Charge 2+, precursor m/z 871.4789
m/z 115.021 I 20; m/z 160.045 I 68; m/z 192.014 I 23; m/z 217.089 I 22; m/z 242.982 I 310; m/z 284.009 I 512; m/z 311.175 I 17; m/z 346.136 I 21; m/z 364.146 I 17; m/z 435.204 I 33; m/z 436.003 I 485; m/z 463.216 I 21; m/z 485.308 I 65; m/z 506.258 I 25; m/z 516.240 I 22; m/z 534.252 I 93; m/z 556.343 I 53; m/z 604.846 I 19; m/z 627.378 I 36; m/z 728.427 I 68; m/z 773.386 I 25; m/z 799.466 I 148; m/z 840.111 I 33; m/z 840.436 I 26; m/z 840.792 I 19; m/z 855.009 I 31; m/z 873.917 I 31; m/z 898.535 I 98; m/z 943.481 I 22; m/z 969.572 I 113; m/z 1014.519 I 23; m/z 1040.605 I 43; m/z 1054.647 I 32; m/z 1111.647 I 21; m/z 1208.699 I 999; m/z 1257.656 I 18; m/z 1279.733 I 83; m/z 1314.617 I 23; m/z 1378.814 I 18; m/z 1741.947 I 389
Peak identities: 346.136 -> b3-H2O, 364.146 -> b3, 463.216 -> b4, 485.308 -> y5, 506.258 -> a5, 516.240 -> b5-H2O, 534.252 -> b5, 556.343 -> y6, 604.846 -> y14++, 627.378 -> y7, 728.427 -> y8, 773.386 -> b8, 799.466 -> y9, 898.535 -> y10, 943.481 -> b10, 969.572 -> y11, 1014.519 -> b11, 1040.605 -> y12, 1111.647 -> y13, 1208.699 -> y14, 1257.656 -> b14, 1279.733 -> y15, 1378.814 -> y16, 1741.947 -> precursor
Matches:
1. FSEVAPAAAVATAAPVAAK	very high, 99%
Mods: none
Mass error: +1.3 ppm
Backbone bonds with an ion: 12 of 18

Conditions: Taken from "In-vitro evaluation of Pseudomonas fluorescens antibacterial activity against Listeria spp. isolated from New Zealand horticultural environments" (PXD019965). The sample was prepared from Pseudomonas fluorescens. Experimental condition: material: cells; medium: BHI broth; time: 24 h growth; extract: whole-cell lysate, tryptic digest. Cleaved with trypsin. Spectra from TripleTOF 6600.